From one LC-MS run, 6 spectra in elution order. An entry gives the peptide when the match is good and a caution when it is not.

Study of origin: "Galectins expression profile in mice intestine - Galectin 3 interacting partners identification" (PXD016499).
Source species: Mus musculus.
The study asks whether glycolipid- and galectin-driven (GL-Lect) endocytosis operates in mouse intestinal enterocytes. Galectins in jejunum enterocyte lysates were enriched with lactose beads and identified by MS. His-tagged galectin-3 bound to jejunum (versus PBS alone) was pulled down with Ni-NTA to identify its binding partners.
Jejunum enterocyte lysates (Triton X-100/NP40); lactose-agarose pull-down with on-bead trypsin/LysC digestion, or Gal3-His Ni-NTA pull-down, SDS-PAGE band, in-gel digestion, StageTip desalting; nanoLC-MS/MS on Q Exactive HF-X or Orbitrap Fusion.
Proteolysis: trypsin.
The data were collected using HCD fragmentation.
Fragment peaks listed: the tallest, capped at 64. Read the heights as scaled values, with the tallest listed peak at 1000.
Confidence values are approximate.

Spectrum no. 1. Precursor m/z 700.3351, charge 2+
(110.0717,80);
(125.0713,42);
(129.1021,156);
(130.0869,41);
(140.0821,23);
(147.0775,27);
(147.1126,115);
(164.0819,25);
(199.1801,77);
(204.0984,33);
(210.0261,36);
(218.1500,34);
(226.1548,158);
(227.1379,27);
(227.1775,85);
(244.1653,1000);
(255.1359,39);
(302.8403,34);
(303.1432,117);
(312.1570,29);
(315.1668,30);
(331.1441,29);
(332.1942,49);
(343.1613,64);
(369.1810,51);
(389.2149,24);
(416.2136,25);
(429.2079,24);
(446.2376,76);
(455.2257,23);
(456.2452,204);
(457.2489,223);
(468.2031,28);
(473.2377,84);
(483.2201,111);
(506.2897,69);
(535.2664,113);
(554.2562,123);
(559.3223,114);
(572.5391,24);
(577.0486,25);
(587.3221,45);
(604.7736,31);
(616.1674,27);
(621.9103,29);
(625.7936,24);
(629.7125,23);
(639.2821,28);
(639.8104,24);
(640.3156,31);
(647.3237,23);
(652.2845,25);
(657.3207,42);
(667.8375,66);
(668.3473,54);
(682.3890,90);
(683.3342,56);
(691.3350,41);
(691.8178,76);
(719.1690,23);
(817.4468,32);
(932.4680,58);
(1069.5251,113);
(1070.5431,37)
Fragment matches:
147.1126  y1 +K
218.1500  y2 +A
332.1942  y3 +N
817.4468  y7
932.4680  y8 +D
1069.5251  y9 +H
535.2664  y9++
331.1441  b2 +[Carbamidomethyl]-SW
468.2031  b3 +H
129.1021  y1-H2O
130.0869  y1-NH3
315.1668  y3-NH3
429.2079  y4-H2O
303.1432  a2
691.3350  prec-H2O++
691.8178  prec-NH3++
110.0717  H immonium
Sequence: [Carbamidomethyl]-SWHDIEKDNAK (65%) or something else (35%)

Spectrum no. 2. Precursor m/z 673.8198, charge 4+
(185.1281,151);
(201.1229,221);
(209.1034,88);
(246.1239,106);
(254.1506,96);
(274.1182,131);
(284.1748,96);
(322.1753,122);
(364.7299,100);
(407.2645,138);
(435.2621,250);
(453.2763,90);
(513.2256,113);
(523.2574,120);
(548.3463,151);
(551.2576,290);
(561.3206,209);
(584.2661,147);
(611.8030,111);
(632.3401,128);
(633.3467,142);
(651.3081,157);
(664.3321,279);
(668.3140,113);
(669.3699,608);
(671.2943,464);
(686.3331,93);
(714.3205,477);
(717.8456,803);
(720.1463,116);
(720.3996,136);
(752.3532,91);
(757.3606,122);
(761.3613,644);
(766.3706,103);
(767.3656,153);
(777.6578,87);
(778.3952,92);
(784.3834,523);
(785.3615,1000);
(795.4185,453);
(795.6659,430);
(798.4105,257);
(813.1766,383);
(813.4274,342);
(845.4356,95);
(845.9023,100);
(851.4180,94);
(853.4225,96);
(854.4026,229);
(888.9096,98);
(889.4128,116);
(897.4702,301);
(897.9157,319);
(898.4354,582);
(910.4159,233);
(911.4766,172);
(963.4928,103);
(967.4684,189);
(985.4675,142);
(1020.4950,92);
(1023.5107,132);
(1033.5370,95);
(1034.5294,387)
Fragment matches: nothing assigned
Sequence: no confident match

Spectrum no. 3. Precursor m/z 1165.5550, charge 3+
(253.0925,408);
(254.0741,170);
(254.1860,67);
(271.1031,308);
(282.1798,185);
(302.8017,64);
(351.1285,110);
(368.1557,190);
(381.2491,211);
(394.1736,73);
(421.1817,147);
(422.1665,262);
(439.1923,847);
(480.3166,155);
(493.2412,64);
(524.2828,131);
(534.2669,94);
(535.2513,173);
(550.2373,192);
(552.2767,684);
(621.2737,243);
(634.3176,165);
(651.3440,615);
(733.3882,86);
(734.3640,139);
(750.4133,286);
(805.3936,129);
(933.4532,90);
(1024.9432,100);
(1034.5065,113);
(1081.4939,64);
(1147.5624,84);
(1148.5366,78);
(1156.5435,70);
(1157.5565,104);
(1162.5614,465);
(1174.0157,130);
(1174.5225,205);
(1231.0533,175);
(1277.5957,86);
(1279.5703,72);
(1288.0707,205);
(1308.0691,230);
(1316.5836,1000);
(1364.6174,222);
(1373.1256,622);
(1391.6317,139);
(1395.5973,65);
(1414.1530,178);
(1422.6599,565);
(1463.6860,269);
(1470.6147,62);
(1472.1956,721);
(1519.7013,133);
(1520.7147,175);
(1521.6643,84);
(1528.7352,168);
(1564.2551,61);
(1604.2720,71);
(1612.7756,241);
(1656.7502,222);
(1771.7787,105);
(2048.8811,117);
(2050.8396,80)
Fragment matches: nothing assigned
Sequence: none found

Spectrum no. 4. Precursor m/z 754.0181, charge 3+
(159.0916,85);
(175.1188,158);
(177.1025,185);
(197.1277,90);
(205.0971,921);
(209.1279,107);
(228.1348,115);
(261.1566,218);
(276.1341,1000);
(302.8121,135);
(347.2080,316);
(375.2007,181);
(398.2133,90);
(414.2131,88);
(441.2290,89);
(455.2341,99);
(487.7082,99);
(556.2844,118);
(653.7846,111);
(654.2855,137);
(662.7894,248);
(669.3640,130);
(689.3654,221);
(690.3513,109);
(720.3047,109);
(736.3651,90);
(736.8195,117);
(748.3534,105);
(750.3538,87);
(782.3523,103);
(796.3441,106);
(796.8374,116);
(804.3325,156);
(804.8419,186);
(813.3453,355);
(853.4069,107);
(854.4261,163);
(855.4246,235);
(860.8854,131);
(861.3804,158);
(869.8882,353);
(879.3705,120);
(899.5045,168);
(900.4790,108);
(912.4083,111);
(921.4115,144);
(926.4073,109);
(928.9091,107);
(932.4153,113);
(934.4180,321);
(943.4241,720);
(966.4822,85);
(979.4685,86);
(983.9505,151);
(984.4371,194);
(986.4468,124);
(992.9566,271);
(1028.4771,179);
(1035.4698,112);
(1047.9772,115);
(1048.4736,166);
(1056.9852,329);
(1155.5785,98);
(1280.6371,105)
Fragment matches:
261.1566  y2 +NK
398.2133  y3 +H
455.2341  y4 +G
556.2844  y5 +T
669.3640  y6 +I
855.4246  y8 +GE
720.3047  y14++
813.3453  y15++ +W
869.8882  y16++ +L
943.4241  y17++ +F
992.9566  y18++ +V
1028.4771  y19++ +A
1056.9852  y20++ +G
205.0971  b2 +FG
276.1341  b3 +A
375.2007  b4 +V
804.8419  y15-NH3++
860.8854  y16-H2O++
861.3804  y16-NH3++
934.4180  y17-H2O++
983.9505  y18-H2O++
984.4371  y18-NH3++
1047.9772  y20-H2O++
177.1025  a2
347.2080  a4
228.1348  int(GAV)
159.0916  W immonium
1048.4736  y20-H2O++ M+1
Sequence: FGAVFLWDTGSSVGEITGHNK and a potassium ion in place of a proton (+37.956 Da), position not fixed by the fragments (90%)
Source protein: WD repeat-containing protein 1 (Wdr1, O88342)

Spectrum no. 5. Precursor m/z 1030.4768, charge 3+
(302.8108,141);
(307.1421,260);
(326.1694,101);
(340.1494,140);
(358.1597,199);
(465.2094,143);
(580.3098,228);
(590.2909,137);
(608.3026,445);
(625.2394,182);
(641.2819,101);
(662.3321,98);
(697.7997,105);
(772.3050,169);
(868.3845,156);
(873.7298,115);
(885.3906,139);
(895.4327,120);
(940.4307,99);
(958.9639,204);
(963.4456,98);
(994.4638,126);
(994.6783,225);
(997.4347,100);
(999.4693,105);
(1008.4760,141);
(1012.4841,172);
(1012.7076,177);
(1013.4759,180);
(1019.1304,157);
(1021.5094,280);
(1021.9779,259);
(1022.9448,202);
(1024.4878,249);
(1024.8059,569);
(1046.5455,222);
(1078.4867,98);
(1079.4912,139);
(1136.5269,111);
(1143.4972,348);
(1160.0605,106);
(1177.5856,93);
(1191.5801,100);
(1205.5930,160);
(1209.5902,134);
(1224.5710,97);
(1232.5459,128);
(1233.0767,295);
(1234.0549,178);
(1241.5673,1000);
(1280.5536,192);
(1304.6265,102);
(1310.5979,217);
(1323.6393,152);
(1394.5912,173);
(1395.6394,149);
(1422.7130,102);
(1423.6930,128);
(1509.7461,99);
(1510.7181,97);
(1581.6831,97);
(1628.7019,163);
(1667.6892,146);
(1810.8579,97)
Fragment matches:
307.1421  y2 +C[Carbamidomethyl]K
465.2094  y4 +SA
625.2394  y5 +C[Carbamidomethyl]
772.3050  y6 +F
885.3906  y7 +L
1143.4972  y10 +NGS
1280.5536  y11 +H
1394.5912  y12 +N
697.7997  y12++
1667.6892  y14 +SW
1241.5673  y21++
940.4307  y24+++ +SLH
358.1597  b3 +[Acetyl]-LDS
608.3026  b5 +LH
1046.5455  b9
1209.5902  b10 +Y
1323.6393  b11 +N
662.3321  b11++
1422.7130  b12 +V
1509.7461  b13 +S
1233.0767  b21++
868.3845  y7-NH3
1232.5459  y21-H2O++
340.1494  b3-H2O
590.2909  b5-H2O
1191.5801  b10-H2O
1021.9779  b17-H2O++
1224.5710  b21-NH3++
580.3098  a5
1024.4878  prec-H2O+++
1024.8059  prec-NH3+++
326.1694  int(PDL)
Sequence: [Acetyl]-LDSLHPDLIYNVSWNHNGSLFC[Carbamidomethyl]SAC[Carbamidomethyl]K (85%) or something else (15%)
Source protein: Coronin-1B (Coro1b, Q9WUM3) | Residues the ladder does not order: L1-D2, L4-H5, P6-I9, N17-S19, S23-A24, C25-K26

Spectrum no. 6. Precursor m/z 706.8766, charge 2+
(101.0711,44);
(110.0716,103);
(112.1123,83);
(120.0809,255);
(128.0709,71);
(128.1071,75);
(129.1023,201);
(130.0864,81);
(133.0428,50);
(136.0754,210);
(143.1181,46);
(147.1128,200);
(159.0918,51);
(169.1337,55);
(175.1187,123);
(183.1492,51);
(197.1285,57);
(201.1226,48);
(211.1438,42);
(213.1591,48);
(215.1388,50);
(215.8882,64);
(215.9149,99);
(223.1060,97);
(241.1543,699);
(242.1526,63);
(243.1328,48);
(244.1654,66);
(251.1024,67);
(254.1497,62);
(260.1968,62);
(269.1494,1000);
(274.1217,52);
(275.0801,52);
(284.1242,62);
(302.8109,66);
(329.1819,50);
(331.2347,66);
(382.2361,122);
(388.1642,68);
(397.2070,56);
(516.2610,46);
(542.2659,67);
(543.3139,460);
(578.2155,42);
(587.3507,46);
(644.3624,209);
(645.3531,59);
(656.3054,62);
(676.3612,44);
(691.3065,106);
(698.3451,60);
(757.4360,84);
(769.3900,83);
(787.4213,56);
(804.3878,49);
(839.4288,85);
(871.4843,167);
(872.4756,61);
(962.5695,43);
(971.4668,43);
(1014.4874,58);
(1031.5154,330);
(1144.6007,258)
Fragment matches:
147.1128  y1 +K
260.1968  y2 +L
331.2347  y3 +A
543.3139  y5 +PD
644.3624  y6 +T
757.4360  y7 +L
871.4843  y8 +N
1031.5154  y9 +C[Carbamidomethyl]
516.2610  y9++
1144.6007  y10 +I
269.1494  b2 +[Delta:H(2)C(2)]-LE
382.2361  b3 +I
542.2659  b4 +C[Carbamidomethyl]
656.3054  b5 +N
769.3900  b6 +L
129.1023  y1-H2O
130.0864  y1-NH3
1014.4874  y9-NH3
112.1123  a1
241.1543  a2
197.1285  int(LT-H2O)
215.1388  int(LT)
243.1328  int(EI)
274.1217  int(IC[Carbamidomethyl])
275.0801  int(C[Carbamidomethyl]N)
284.1242  int(PDA)
329.1819  int(NLT)
388.1642  int(IC[Carbamidomethyl]N)
397.2070  int(PDAL)
133.0428  C(cam) immonium
Sequence: [Delta:H(2)C(2)]-LEIC[Carbamidomethyl]NLTPDALK (85%) or something else (15%)
Source protein: Calpain-1 catalytic subunit (Capn1, O35350) | Residues the ladder does not order: L1-E2, P8-D9